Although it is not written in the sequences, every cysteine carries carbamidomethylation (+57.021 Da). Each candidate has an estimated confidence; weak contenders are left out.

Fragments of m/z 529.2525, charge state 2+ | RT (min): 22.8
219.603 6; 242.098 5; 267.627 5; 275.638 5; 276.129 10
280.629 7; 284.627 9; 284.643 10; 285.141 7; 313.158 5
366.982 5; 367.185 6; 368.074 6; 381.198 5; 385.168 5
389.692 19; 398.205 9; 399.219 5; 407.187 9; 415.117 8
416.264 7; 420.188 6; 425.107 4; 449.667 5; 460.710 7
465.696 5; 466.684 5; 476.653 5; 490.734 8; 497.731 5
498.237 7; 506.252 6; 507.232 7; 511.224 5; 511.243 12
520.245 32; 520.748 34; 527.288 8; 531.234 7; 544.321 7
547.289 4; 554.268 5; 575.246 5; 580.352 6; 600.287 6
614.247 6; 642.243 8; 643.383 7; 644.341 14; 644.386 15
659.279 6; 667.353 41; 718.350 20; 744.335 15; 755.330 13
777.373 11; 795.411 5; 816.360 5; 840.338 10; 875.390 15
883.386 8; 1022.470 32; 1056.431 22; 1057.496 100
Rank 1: none found

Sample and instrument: The sample was obtained from Caulobacter vibrioides NA1000. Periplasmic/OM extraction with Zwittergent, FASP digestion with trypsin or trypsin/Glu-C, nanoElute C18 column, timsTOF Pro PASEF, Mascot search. Sample conditions: strain: NA1000; medium: PYE. Protease for the digest: trypsin. Tandem mass spectra were obtained on timsTOF Pro.